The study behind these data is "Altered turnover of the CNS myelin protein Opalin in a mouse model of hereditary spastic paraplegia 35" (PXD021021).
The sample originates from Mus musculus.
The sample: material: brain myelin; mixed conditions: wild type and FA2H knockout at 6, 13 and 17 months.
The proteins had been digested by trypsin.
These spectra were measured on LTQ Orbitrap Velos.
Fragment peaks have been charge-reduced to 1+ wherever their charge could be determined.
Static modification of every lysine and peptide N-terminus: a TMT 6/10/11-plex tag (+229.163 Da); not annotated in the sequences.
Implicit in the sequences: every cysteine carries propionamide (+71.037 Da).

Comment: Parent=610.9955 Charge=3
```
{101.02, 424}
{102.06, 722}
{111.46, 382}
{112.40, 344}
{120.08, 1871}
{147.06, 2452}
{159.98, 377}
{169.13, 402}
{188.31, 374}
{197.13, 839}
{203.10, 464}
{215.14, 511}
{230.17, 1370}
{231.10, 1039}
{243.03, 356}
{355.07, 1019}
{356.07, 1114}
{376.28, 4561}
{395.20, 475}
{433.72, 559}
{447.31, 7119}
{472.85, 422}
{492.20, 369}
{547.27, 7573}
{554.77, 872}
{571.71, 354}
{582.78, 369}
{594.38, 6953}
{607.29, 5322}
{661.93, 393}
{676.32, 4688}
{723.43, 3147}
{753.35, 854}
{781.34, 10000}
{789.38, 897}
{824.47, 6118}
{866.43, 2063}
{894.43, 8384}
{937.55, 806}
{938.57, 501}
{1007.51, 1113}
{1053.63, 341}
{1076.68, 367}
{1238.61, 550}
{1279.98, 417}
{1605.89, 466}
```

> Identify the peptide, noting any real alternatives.
1. DFDCIITEFAK - very strong

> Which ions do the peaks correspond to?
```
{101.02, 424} [?]
{102.06, 722} [immonium E]
{111.46, 382} [?]
{112.40, 344} [?]
{120.08, 1871} [immonium F]
{147.06, 2452} [?]
{159.98, 377} [?]
{169.13, 402} [?]
{188.31, 374} [?]
{197.13, 839} [internal IT-H2O]
{203.10, 464} [internal TE-CO]
{215.14, 511} [internal IT]
{230.17, 1370} [tag ion]
{231.10, 1039} [internal TE]
{243.03, 356} [?]
{355.07, 1019} [?]
{356.07, 1114} [?]
{376.28, 4561} [y1]
{395.20, 475} [?]
{433.72, 559} [?]
{447.31, 7119} [y2]
{472.85, 422} [?]
{492.20, 369} [?]
{547.27, 7573} [?]
{554.77, 872} [?]
{571.71, 354} [?]
{582.78, 369} [?]
{594.38, 6953} [y3]
{607.29, 5322} [b3]
{661.93, 393} [?]
{676.32, 4688} [?]
{723.43, 3147} [y4]
{753.35, 854} [a4]
{781.34, 10000} [b4]
{789.38, 897} [?]
{824.47, 6118} [y5]
{866.43, 2063} [a5]
{894.43, 8384} [b5]
{937.55, 806} [y6]
{938.57, 501} [?]
{1007.51, 1113} [b6]
{1053.63, 341} [?]
{1076.68, 367} [?]
{1238.61, 550} [?]
{1279.98, 417} [?]
{1605.89, 466} [?]
```

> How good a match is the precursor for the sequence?
+0.4 ppm, based on a calculated m/z of 610.9952.

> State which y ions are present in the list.
y1, y2, y3, y4, y5 and y6.

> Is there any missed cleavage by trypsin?
Missed sites: 0.

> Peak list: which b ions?
b3, b4, b5 and b6.